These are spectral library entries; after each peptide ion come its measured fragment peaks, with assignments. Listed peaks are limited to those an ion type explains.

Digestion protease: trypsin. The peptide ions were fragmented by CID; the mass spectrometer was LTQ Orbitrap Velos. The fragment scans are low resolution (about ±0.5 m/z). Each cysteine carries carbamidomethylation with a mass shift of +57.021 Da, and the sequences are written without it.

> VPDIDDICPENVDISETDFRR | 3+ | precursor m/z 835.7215
478.28 49 y3
512.33 101 y8^2 or a5
655.31 53 b6
768.44 77 b7
789.61 628 y13^2
802.86 999 y20^3
869.61 908 y14^2
926.15 613 y15^2
928.41 45 b8
983.67 622 y16^2
1023.56 104 y8
1024.62 75 y8 isotope
1041.22 867 y17^2
1097.64 377 y18^2
1155.21 448 y19^2
1203.92 112 y20^2
Estimated probability: 0.99

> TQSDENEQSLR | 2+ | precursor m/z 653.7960
212.20 33 b2-H2O
230.10 262 b2
288.19 66 y2
317.11 51 b3
375.16 209 y3
375.98 59 y3 isotope
503.33 231 y4
543.28 73 b5-H2O
594.53 112 y10-H2O^2
603.53 127 y10^2
675.36 42 b6
746.46 248 y6
747.40 86 y6 isotope
786.37 52 b7-H2O
875.45 134 y7
915.43 54 b8-NH3
932.46 32 b8
990.51 227 y8
991.51 106 y8 isotope
1077.49 999 y9
1078.47 610 y9 isotope
1132.51 44 b10
1133.67 38 b10 isotope
Estimated probability: 0.99